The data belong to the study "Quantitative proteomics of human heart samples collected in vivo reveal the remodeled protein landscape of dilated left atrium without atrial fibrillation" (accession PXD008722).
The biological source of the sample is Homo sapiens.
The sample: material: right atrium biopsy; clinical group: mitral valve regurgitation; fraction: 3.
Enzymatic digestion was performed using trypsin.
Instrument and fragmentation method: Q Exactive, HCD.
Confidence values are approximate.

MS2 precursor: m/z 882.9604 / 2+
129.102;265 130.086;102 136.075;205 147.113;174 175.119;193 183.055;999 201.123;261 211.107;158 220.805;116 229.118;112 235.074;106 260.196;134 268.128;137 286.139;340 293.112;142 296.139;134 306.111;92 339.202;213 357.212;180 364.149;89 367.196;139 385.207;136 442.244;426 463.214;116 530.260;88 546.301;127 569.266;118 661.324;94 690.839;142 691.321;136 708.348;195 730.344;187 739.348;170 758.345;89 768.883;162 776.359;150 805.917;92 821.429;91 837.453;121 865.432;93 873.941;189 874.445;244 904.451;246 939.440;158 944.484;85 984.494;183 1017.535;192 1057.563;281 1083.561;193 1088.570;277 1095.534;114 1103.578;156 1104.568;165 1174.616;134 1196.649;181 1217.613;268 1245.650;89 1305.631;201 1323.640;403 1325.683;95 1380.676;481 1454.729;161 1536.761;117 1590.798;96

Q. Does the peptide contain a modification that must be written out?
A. Yes (carbamidomethylation on C11).

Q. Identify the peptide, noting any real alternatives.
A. GPREEIVYLPC[+57.0215]IYR
Conf.: 99%
Also possible: -

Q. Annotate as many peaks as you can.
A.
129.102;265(unassigned) 130.086;102(unassigned) 136.075;205(imm Y) 147.113;174(unassigned) 175.119;193(y1) 183.055;999(unassigned) 201.123;261(unassigned) 211.107;158(unassigned) 220.805;116(unassigned) 229.118;112(unassigned) 235.074;106(unassigned) 260.196;134(unassigned) 268.128;137(unassigned) 286.139;340(unassigned) 293.112;142(unassigned) 296.139;134(unassigned) 306.111;92(unassigned) 339.202;213(unassigned) 357.212;180(unassigned) 364.149;89(unassigned) 367.196;139(unassigned) 385.207;136(unassigned) 442.244;426(unassigned) 463.214;116(unassigned) 530.260;88(unassigned) 546.301;127(unassigned) 569.266;118(b5) 661.324;94(unassigned) 690.839;142(unassigned) 691.321;136(y5-NH3) 708.348;195(y5) 730.344;187(unassigned) 739.348;170(unassigned) 758.345;89(unassigned) 768.883;162(unassigned) 776.359;150(unassigned) 805.917;92(y12 2+) 821.429;91(y6) 837.453;121(unassigned) 865.432;93(unassigned) 873.941;189(precursor-H2O 2+) 874.445;244(precursor-NH3 2+) 904.451;246(unassigned) 939.440;158(unassigned) 944.484;85(b8) 984.494;183(y7) 1017.535;192(unassigned) 1057.563;281(b9) 1083.561;193(y8) 1088.570;277(unassigned) 1095.534;114(unassigned) 1103.578;156(unassigned) 1104.568;165(unassigned) 1174.616;134(unassigned) 1196.649;181(y9) 1217.613;268(unassigned) 1245.650;89(unassigned) 1305.631;201(unassigned) 1323.640;403(unassigned) 1325.683;95(y10) 1380.676;481(unassigned) 1454.729;161(y11) 1536.761;117(unassigned) 1590.798;96(b13)

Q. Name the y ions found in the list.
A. y1, y5, y6, y7, y8, y9, y10, y11 and y12.